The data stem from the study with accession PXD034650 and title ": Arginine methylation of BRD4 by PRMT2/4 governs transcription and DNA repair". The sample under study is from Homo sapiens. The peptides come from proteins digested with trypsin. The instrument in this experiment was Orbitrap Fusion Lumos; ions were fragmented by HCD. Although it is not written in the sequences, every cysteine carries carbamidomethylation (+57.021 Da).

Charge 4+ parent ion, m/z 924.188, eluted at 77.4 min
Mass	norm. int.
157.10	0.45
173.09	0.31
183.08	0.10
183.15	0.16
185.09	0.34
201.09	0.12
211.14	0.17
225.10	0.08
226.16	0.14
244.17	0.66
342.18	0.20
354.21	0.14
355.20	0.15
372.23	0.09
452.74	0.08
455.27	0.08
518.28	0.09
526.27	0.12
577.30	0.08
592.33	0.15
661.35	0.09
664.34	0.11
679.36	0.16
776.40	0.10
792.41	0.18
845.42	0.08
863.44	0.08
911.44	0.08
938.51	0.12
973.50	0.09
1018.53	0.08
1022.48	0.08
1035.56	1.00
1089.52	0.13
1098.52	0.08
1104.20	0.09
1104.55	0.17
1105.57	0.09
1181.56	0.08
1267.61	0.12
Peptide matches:
  EAPSPLMIHSPQM[Oxidation]SQFQSLTHQS[Phospho]PPQQNVQPK | outside chance
  EAPSPLM[Oxidation]IHSPQMSQFQSLTHQS[Phospho]PPQQNVQPK | outside chance
  EAPSPLMIHSPQM[Oxidation]SQFQSLT[Phospho]HQSPPQQNVQPK | outside chance
  EAPSPLMIHSPQM[Oxidation]SQFQS[Phospho]LTHQSPPQQNVQPK | outside chance
Too few site-determining ions to place the modification firmly.
Fragment matches under the best match: [(157.10, "int(PS-CO)"), (173.09, "a2"), (183.08, "b2-H2O"), (183.15, "int(PL-CO)"), (185.09, "int(PS)"), (201.09, "b2"), (211.14, "int(PL)"), (225.10, "int(HS)"), (226.16, "y2-H2O"), (244.17, "y2"), (342.18, "int(PLM)"), (354.21, "y3-H2O"), (355.20, "y3-NH3"), (372.23, "y3"), (455.27, "int(PLMI)"), (518.28, "y9(2+)"), (526.27, "int(PSPLM)"), (577.30, "b6-H2O"), (592.33, "int(PLMIH)"), (664.34, "int(PPQQNV)"), (679.36, "int(PLMIHS)"), (938.51, "y8"), (973.50, "y17-H3PO4(2+)"), (1018.53, "y9-NH3"), (1022.48, "y17(2+)"), (1035.56, "y9")]